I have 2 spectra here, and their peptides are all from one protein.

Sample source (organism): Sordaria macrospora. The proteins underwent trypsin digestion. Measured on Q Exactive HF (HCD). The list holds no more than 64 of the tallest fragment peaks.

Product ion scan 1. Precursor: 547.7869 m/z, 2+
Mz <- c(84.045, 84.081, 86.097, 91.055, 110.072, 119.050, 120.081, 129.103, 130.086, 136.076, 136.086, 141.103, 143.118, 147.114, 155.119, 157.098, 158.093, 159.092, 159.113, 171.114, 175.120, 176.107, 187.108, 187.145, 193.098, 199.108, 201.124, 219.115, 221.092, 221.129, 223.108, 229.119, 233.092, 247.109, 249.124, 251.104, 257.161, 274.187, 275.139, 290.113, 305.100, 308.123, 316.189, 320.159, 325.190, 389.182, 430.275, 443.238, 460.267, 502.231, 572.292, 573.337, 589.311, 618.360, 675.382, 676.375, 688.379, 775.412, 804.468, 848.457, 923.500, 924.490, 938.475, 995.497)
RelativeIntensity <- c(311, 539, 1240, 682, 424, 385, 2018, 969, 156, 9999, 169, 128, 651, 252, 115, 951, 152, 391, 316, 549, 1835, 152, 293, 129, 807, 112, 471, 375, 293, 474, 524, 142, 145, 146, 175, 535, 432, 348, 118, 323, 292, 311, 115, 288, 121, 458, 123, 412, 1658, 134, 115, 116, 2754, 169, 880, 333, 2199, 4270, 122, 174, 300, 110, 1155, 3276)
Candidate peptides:
- VGYSVEWVR - 99%
Marked peaks: E-18 immonium (84.05); a2 (129.10); Y immonium (136.08); b2 (157.10); y1-17 (158.09); W immonium (159.09); SV-28 internal (159.11); y1 (175.12); SV internal (187.11); GY-28 internal (193.10); VE-28 internal (201.12); GY internal (221.09); YS-28 internal (223.11); VE internal (229.12); YS-18 internal (233.09); YS internal (251.10); y2-17 (257.16); y2 (274.19); GYS-18 internal (290.11); GYS internal (308.12); b3 (320.16); b4-18 (389.18); y3-17 (443.24); y3 (460.27); SVEW internal (502.23); y4 (589.31); y5 (688.38); y6 (775.41); y7 (938.48); y8 (995.50)

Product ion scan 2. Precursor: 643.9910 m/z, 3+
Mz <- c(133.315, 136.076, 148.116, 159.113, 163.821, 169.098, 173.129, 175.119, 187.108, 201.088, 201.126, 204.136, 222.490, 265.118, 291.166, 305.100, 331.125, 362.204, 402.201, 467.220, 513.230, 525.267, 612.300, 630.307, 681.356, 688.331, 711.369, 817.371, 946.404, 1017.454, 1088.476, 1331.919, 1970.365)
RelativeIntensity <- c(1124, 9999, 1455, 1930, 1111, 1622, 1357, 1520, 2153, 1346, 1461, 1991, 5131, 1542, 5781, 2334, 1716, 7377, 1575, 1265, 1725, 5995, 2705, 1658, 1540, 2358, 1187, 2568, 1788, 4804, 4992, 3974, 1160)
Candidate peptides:
- VSIGSDAVIAAEEYYASGK - 99%
Marked peaks: Y immonium (136.08); a2 (159.11); b2-18 (169.10); b2 (187.11); AE internal (201.09); y2 (204.14); y3 (291.17); GSDA internal (331.13); y4 (362.20); y5 (525.27); b7-18 (612.30); b7 (630.31); y6 (688.33); b8-18 (711.37); y7 (817.37); y8 (946.40); y9 (1017.45); y10 (1088.48)

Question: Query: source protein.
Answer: Imidazole glycerol phosphate synthase hisHF (SMACR_06935, A0A8S8ZRT9).

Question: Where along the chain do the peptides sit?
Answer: VGYSVEWVR (24-32), VSIGSDAVIAAEEYYASGK (358-376).

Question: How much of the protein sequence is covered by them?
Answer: Covered: 28 of 551 residues = 5%.